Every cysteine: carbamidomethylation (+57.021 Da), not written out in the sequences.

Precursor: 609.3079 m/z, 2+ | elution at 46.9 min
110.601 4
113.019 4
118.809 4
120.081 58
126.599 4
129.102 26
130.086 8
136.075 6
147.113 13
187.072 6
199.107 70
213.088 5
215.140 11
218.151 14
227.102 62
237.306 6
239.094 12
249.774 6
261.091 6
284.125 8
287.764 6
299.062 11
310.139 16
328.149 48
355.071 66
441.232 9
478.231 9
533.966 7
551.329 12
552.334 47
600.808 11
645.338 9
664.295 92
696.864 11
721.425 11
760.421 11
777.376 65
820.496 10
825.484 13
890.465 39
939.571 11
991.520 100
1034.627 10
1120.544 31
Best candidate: PETLLGEMEAK
Conf.: 99%
Runners-up: none in contention
Modifications: none
Mass error: +0.3 ppm
Share of listed intensity explained: 63%
Cleavages seen: 8 of 10
From protein: Regulator of nonsense transcripts 3A (UPF3A, Q9H1J1)
Peak assignments: 129.102 [y1-H2O]; 130.086 [y1-NH3]; 147.113 [y1]; 187.072 [internal GE]; 199.107 [a2]; 215.140 [internal TL]; 218.151 [y2]; 227.102 [b2]; 261.091 [internal EM]; 310.139 [b3-H2O]; 328.149 [b3]; 441.232 [b4]; 478.231 [y4]; 664.295 [y6]; 777.376 [y7]; 890.465 [y8]; 991.520 [y9]; 1120.544 [y10]

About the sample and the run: The material is from Homo sapiens. How were the ions fragmented? By HCD.